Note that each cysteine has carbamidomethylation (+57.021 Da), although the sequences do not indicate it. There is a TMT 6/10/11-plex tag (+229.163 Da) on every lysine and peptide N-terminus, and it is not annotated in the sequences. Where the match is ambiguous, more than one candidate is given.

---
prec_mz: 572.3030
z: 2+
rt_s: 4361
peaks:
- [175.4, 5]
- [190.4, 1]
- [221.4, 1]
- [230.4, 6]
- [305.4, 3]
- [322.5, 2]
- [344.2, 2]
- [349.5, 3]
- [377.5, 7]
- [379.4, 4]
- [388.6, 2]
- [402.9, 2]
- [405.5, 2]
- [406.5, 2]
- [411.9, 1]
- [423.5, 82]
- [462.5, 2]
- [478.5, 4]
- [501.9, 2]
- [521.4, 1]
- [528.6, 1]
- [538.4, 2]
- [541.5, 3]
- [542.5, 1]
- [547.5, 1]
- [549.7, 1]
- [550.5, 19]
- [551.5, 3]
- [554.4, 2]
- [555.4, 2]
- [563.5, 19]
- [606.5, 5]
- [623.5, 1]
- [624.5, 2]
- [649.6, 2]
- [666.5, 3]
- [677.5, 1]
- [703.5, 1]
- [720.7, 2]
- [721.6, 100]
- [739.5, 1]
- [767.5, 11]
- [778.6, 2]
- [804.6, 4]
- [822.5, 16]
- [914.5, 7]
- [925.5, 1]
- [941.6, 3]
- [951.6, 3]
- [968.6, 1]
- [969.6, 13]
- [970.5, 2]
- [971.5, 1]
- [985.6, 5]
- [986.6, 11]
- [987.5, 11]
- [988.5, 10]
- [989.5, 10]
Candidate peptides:
* FTQDTFR [0.99]
Modified residues: only the fixed ones; Molecular formula: C49[13C]4H79N12[15N]O15; Matched intensity: 68%; Protein: Cadherin-3 (CDH3, P22223); Species: Homo sapiens; Precursor neutral mass: 1142.591 Da
Interpreted peaks:
ion	m/z
y1+	175.4
y2-NH3+	305.4
y2+	322.5
a1+	349.5
b1+	377.5
y3+	423.5
b2+	478.5
prec-H2O++	563.5
b3+	606.5
y5-NH3+	649.6
y5+	666.5
b4+	721.6
y6+	767.5
b5-H2O+	804.6
b5+	822.5
b6-H2O+	951.6
b6+	969.6
b6+ isotope	970.5

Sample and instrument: Biological source: Homo sapiens. Digested with trypsin. Which instrument and fragmentation? Orbitrap Fusion Lumos and CID. Fragment tolerance: 0.5 m/z.